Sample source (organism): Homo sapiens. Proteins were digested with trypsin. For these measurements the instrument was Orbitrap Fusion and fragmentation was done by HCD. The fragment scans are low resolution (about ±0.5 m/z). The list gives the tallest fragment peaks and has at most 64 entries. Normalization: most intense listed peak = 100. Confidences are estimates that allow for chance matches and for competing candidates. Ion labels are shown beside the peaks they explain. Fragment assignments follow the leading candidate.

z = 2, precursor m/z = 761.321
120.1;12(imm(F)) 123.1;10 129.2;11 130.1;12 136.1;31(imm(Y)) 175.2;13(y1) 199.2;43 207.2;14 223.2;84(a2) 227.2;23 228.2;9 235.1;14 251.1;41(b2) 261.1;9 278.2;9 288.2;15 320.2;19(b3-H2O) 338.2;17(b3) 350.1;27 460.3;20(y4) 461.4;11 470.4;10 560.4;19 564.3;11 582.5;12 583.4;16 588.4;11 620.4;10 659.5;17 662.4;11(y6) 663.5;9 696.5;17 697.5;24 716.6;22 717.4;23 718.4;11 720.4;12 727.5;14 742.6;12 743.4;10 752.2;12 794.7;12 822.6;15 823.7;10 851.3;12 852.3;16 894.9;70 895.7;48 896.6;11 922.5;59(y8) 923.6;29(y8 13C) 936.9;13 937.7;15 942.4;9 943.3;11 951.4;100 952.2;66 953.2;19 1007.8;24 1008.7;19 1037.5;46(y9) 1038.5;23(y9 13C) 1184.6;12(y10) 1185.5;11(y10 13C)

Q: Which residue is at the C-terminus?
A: Arginine, symbol R.

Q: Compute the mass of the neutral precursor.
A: First m/z − 1.00728, then × 2: 1520.627 Da.

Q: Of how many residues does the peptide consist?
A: The peptide is 13 residues long.

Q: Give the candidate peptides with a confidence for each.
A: SYSFDYPSDMGPR
P(correct): 0.99
Other candidates: none